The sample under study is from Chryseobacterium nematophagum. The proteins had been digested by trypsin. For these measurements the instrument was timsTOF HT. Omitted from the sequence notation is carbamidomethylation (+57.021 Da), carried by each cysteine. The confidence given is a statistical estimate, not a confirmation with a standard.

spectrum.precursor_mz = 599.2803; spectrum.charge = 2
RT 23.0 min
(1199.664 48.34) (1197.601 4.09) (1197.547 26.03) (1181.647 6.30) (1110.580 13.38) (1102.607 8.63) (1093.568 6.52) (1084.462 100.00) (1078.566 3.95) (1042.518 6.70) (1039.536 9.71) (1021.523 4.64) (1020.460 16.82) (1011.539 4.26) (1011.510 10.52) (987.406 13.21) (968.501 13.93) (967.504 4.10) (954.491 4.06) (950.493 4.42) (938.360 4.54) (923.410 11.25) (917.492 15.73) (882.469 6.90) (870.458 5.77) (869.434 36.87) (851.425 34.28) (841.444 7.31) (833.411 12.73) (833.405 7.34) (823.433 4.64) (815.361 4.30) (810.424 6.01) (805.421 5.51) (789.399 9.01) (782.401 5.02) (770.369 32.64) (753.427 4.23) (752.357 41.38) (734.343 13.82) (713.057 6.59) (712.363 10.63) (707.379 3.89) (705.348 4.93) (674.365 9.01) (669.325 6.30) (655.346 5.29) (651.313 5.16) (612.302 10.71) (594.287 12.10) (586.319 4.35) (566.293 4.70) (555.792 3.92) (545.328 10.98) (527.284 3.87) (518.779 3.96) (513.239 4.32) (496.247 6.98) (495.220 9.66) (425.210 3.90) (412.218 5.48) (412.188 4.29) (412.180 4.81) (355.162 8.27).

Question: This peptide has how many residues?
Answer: The peptide has 11 residues.

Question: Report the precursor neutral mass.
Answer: 1196.546 Da, i.e. (m/z − 1.00728) × 2.

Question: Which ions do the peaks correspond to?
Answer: y3+ +YDK = 425.210 | y4+ +A = 496.247 | y7+ +AM[Oxidation]T = 815.361 | y9+ +GD = 987.406 | y10+ +P = 1084.462 | y9-CH4SO+ = 923.410 | y10-CH4SO+ = 1020.460 | p+ = 1197.547

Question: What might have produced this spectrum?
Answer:
- IPGDAM[Oxidation]TAYDK	99%

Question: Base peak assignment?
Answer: At m/z 1084.462: y10+, corresponding to the last 10 residues (PGDAMTAYDK), charge 1+.

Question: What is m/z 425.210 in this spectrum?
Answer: The peak at m/z 425.210 belongs to y3+, i.e. the last 3 residues (YDK), charge 1+.